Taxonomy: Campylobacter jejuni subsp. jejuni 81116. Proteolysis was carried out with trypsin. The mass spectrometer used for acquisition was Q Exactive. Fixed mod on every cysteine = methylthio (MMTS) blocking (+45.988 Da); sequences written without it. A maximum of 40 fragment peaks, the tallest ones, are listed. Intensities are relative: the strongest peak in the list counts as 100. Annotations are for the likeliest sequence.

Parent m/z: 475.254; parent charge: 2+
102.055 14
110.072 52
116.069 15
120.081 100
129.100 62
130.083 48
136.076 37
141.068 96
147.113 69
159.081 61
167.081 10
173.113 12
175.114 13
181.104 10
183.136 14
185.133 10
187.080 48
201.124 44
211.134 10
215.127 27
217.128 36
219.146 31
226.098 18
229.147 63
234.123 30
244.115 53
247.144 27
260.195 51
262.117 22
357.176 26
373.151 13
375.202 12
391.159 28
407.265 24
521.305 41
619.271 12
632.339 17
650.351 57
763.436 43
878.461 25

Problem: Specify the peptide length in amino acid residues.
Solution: A total of 8 residues.

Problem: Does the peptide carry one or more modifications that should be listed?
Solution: Nope.

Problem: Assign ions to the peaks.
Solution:
ion	m/z
imm E	102.055
imm F	120.081
y(1)	147.113
y(2)	260.195
internal LEN	357.176
internal ENF-H2O	373.151
internal NFL	375.202
internal ENF	391.159
y(3)	407.265
y(4)	521.305
y(5)-H2O	632.339
y(5)	650.351
y(6)	763.436
y(7)	878.461

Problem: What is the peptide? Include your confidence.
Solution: ADLENFLK
Chance of being right: 0.99
Close rivals: n/a

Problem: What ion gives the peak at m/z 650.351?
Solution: Identity of m/z 650.351: y(5) - the last 5 residues (ENFLK), charge 1+.

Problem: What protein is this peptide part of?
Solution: Thiol:disulfide interchange protein DsbA/DsbL (BG735_07995, A0A5T0YLL4), residues 157 to 164 (shared; other genes: 16).

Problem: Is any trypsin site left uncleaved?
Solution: There are none.

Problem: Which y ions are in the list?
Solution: y1, y2, y3, y4, y5, y6 and y7.